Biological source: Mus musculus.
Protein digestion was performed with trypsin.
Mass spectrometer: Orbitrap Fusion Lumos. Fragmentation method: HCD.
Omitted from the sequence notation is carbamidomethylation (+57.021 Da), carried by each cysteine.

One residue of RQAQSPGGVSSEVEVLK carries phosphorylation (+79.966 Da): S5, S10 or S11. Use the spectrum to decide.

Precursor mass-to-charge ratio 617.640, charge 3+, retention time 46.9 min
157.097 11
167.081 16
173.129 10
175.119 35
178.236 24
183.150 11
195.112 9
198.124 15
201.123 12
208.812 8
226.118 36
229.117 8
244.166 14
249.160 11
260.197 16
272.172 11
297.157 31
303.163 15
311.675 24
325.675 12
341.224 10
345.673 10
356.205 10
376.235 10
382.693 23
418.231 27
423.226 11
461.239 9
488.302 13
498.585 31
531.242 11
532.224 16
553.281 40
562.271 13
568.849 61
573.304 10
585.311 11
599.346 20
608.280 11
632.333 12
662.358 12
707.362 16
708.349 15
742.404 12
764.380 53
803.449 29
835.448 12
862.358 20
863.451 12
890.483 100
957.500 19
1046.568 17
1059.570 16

S5 bears the modification, and the peptide is RQAQS(ph)PGGVSSEVEVLK. S5, not S10, is consistent with b8+ at 862.358, y8+ at 890.483 and y10+ at 1046.568. Compatible with y7+ at 803.449, b8+ at 862.358 and y8+ at 890.483: S5. Not compatible: S11.

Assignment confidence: 99%
Matched peaks: 890.483 is y8+, 764.380 is b8-H3PO4+, 553.281 is b5-H3PO4+, 803.449 is y7+, 382.693 is b8-H3PO4++, 862.358 is b8+, 1046.568 is y10+, 707.362 is b7-H3PO4+, 260.197 is y2+, 488.302 is y4+, 325.675 is b6-H3PO4++, 863.451 is b9-H3PO4+, 356.205 is b3+